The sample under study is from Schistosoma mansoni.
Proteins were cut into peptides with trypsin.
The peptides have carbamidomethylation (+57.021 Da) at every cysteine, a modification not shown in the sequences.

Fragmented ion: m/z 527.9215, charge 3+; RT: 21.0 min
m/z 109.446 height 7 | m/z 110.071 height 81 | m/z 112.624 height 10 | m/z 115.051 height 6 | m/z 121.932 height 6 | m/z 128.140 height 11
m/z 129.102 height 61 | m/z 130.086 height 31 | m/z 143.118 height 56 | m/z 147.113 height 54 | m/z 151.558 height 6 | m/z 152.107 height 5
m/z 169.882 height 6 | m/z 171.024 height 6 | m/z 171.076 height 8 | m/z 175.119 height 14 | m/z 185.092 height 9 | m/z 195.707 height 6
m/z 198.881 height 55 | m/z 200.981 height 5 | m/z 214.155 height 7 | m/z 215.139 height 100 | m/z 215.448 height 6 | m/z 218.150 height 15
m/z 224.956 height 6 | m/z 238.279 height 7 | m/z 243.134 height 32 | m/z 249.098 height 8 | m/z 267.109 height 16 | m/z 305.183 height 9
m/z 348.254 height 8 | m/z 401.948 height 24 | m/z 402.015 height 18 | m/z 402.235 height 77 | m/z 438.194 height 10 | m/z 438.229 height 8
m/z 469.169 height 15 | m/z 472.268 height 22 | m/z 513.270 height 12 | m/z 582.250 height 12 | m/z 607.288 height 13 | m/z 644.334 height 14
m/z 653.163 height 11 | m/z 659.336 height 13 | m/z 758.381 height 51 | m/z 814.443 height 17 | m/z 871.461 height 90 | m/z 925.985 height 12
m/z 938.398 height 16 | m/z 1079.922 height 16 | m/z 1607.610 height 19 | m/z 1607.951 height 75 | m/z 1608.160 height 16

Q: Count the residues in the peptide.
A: Length: 14 residues.

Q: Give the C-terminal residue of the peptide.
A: Lysine, written K.

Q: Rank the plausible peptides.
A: LESDEHLNNQPSAK, 99%

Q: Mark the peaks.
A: a2 at 215.14 | y8 at 871.46 | imm. H at 110.07 | y4 at 402.24 | y1-H2O at 129.10 | y1 at 147.11 | y7 at 758.38 | b2 at 243.13 | y1-NH3 at 130.09 | int(EH) at 267.11 | y2 at 218.15 | int(SDEH) at 469.17 | y6 at 644.33 | y5-NH3 at 513.27 | b10-NH3++ at 582.25 | y3 at 305.18 | int(PS) at 185.09 | int(EH-H2O) at 249.10

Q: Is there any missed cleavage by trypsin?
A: The peptide contains none.

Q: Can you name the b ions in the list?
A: b2.